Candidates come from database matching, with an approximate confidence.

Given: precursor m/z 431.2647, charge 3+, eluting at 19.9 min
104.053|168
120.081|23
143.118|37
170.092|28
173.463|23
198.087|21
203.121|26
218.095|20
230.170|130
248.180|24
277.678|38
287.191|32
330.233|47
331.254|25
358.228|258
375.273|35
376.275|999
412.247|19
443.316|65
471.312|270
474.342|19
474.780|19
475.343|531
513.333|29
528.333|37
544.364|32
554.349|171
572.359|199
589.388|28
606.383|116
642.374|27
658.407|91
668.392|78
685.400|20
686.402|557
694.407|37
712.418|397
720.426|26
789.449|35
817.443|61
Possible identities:
* (+229.16)-GALTNMVK(+229.16) (confidence 99%)
Mods: a TMT 6/10/11-plex tag on the N-terminus and a TMT 6/10/11-plex tag on K8
Monoisotopic mass: 1290.7735 Da
Explained intensity: 81%
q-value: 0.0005
Source protein: 5-methyltetrahydropteroyltriglutamate--homocysteine S-methyltransferase (CTHT_0023250, G0S4R4)
Measured neutral mass: 1290.772 Da
Peak annotations: y1+ (376.28); b5+ (686.40); y2+ (475.34); b3+ (471.31); b2+ (358.23); b4+ (572.36); b4-H2O+ (554.35); immonium M (104.05); cleaved tag (230.17); y3+ (606.38); a5+ (658.41); b5-H2O+ (668.39); a3+ (443.32); b6+ (817.44); a2+ (330.23); a6+ (789.45); a4+ (544.36); b1+ (287.19); y4+ (720.43)

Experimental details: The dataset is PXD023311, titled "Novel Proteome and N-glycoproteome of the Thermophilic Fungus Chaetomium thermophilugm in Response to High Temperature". The analysed material came from Thermochaetoides thermophila. Sample conditions: strain: CGMCC 3.17990; material: mycelium; medium: CCM medium; time: 3 days growth; temperature: 30, 50 and 55 °C mixed in one TMT set; fraction: 5. The peptides result from digestion with trypsin. Fragment spectra were generated by HCD and measured on Q Exactive Plus.